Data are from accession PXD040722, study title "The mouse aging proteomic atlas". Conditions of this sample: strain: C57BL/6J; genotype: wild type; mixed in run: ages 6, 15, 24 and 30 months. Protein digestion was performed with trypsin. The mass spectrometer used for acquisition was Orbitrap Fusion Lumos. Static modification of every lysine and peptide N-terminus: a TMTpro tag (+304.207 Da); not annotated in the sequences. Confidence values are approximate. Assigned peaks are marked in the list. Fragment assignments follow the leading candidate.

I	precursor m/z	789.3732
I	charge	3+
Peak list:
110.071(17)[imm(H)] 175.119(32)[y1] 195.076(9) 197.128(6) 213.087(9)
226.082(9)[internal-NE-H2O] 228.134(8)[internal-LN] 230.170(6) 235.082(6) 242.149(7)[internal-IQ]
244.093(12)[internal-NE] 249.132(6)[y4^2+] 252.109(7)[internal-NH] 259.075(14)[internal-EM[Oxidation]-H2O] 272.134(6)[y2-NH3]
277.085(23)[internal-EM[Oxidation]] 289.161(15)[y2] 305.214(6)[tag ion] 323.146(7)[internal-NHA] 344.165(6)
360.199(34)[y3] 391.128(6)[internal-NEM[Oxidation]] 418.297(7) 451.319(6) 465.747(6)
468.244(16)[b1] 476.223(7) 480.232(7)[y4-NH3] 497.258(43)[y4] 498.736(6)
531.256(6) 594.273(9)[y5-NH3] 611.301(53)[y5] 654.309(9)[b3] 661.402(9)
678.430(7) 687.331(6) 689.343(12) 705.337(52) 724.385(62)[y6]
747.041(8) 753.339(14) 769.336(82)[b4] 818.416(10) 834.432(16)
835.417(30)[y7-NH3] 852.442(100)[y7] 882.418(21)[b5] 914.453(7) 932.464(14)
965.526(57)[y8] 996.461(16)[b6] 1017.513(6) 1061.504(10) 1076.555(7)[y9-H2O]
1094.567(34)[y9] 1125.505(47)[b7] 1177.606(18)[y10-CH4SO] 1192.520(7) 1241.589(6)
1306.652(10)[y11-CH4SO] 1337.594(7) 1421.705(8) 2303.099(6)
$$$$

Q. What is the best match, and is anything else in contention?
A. {"M[Dioxidation]EGDLNEM[Oxidation]EIQLNHANR": "90%"}

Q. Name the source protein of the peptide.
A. Myosin-4 (Myh4, Q5SX39), residues 1622 to 1638 (other genes whose proteins hold it: 1).

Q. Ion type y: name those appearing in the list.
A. y1, y2, y3, y4, y5, y6, y7, y8 and y9.

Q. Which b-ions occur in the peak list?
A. b1, b3, b4, b5, b6 and b7.

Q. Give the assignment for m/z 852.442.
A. The peak at m/z 852.442 belongs to y7, i.e. the last 7 residues (QLNHANR), charge 1+.